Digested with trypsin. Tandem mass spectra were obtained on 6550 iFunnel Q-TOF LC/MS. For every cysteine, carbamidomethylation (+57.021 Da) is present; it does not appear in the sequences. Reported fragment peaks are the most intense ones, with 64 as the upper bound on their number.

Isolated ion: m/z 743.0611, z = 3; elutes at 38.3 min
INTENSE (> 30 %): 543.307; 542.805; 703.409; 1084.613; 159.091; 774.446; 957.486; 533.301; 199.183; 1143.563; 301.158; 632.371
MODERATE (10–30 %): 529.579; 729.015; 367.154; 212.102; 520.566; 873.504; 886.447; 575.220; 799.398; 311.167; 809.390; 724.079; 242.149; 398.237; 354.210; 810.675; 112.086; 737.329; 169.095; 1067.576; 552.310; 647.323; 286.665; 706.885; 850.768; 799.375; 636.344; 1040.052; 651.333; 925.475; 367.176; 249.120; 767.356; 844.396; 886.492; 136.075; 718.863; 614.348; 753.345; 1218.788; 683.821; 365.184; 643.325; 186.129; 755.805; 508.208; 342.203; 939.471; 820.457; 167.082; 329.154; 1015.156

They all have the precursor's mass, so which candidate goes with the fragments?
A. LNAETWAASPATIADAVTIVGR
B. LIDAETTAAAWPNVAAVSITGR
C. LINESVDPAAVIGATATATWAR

Candidate B.

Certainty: 99%
Assignments: 543.307 y11++ M+1; 542.805 y11++; 703.409 y7; 1084.613 y11; 159.091 immonium W; 774.446 y8; 957.486 b10; 533.301 y5; 199.183 a2; 1143.563 b11; 632.371 y6; 212.102 int PN; 873.504 y9; 886.447 b9; 242.149 int VAA; 112.086 immonium R-NH3; 1067.576 y11-NH3; 552.310 int PNVAAV; 706.885 y14++; 643.325 b6; 342.203 b3; 939.471 b10-H2O